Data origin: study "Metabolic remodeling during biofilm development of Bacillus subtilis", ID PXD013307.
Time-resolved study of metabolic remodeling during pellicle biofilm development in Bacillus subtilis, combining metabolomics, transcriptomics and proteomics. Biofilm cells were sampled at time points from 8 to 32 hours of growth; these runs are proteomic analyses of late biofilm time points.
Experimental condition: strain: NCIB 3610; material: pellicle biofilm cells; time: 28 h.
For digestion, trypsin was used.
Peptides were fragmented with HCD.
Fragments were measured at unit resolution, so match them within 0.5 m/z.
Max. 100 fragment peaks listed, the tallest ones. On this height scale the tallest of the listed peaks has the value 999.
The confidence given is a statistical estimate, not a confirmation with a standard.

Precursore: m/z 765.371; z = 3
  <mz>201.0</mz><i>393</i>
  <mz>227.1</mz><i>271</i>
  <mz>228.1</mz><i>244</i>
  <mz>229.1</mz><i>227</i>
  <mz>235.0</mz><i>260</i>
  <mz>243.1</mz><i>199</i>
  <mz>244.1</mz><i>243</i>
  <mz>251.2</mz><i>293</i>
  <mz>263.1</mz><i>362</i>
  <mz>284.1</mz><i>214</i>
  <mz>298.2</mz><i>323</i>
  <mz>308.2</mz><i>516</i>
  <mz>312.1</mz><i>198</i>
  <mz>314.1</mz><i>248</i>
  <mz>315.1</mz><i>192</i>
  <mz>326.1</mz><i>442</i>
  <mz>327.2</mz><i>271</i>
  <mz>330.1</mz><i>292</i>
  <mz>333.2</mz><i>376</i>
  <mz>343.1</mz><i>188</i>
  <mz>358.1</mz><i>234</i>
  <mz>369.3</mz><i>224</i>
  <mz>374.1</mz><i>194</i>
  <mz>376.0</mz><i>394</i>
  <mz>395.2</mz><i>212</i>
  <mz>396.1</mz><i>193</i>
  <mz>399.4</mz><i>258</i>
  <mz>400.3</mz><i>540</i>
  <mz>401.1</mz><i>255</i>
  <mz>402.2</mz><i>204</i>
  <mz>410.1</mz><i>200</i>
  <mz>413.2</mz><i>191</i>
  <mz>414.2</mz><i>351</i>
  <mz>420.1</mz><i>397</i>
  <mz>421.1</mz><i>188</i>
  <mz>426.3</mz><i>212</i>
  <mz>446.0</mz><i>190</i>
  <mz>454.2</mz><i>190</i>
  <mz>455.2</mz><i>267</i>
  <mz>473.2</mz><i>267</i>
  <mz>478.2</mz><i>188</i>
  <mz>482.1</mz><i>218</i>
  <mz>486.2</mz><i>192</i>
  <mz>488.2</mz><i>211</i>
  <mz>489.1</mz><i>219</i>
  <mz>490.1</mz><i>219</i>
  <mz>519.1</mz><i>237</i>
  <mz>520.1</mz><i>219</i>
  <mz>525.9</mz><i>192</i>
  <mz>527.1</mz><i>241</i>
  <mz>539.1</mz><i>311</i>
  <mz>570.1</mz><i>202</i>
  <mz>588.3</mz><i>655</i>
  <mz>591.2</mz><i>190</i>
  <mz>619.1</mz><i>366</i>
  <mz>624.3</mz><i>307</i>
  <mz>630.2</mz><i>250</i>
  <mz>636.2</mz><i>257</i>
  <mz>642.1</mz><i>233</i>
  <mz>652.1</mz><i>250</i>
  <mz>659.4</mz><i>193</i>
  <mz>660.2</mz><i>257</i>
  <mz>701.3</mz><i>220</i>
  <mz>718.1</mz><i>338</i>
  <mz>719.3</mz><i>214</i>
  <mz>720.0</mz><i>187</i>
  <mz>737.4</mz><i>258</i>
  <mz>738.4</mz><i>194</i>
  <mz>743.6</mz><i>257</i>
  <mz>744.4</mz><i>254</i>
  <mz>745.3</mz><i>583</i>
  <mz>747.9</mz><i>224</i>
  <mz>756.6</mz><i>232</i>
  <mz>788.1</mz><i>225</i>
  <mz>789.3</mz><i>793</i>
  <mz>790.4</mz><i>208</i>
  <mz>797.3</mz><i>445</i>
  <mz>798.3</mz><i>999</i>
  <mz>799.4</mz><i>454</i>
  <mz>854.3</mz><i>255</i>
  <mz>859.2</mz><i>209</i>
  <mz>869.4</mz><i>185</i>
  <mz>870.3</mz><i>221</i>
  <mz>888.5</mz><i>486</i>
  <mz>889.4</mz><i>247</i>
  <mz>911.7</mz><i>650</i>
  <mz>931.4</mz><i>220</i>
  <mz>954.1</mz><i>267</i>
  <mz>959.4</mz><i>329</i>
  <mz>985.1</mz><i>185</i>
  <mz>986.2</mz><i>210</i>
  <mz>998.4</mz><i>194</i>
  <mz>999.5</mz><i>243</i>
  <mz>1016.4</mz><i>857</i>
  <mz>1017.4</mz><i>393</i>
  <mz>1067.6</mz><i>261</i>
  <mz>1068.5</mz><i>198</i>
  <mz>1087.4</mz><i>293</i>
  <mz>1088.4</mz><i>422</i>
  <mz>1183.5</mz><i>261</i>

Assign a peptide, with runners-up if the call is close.
(-17.03)-QTIM(+15.99)DIFEHLHANPEVSWK [99%]

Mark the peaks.
588.3: b_5
911.7: y_15++
745.3: y_6
888.5: b_15++
797.3: y_13++
326.1: b_3
420.1: y_3
333.2: y_2
718.1: b_12++
959.4: b_8-H2O
298.2: a_3
473.2: b_4
455.2: b_4-H2O
1067.6: y_9
519.1: y_4
701.3: b_6
859.2: y_7
1068.5: y_9 M+1
659.4: y_11++
985.1: y_16++

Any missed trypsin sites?
No missed cleavages.

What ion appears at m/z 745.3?
Peak m/z 745.3 -> y_6: the last 6 residues (PEVSWK), charge 1+.

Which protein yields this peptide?
Amidohydrolase AmhX (amhX, P54983), residues 10 to 28.

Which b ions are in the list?
b3, b4, b5, b6, b12 and b15.